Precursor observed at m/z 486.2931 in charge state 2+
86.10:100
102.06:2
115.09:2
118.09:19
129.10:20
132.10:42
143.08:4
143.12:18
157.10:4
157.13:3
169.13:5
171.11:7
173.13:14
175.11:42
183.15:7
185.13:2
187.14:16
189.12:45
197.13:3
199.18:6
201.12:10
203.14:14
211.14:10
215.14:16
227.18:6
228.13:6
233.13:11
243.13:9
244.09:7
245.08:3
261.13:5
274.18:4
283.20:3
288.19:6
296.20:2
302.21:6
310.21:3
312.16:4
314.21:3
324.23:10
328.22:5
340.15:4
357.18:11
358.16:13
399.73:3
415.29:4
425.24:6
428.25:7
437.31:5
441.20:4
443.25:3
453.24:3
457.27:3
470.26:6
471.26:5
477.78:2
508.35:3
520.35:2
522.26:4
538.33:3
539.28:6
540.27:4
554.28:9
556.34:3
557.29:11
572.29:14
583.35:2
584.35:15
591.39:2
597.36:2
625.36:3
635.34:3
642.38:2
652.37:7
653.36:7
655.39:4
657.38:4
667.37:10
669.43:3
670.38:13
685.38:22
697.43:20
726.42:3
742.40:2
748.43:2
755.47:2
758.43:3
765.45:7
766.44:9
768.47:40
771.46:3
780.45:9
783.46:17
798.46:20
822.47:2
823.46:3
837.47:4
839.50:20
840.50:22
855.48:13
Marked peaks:
132.10 y1 +L
189.12 y2 +G
302.21 y3 +I
415.29 y4 +L
771.46 y7 +LNE
201.12 b2 +SI
314.21 b3 +L
428.25 b4 +N
557.29 b5 +E
670.38 b6 +L
783.46 b7 +I
171.11 y2-18
296.20 b3-18
539.28 b5-18
540.27 b5-17
652.37 b6-18
653.36 b6-17
765.45 b7-18
766.44 b7-17
822.47 b8-18
823.46 b8-17
173.13 a2
642.38 a6
755.47 a7
477.78 precursor-17^2+
357.18 internal LNE
470.26 internal ILNE
86.10 immonium L/I
102.06 immonium E
Call: SILNELIGL, high / LDQLSLLGL, very low
More than one sequence is compatible with the scan.
Molecular formula: C44H78N10O14
Monoisotopic mass: 970.5699 Da
Precursor error: +1.8 ppm
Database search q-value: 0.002
Protein match: Cullin-associated NEDD8-dissociated protein 1 (CAND1, Q86VP6)
Position in protein: 733-741
Residues whose order the peaks leave open: S1-I2

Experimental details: The sample material stems from Homo sapiens. The sample: run type: fraction series; strain: SK-N-MC expressing HLA-A*02:01; material: cells; health: Ewing sarcoma; treatment: untreated; extract: HLA class I peptides (bb7.2 immunoprecipitation); fraction: 3. The spectra come from peptides that were not subjected to protease digestion. Which instrument? Orbitrap Fusion.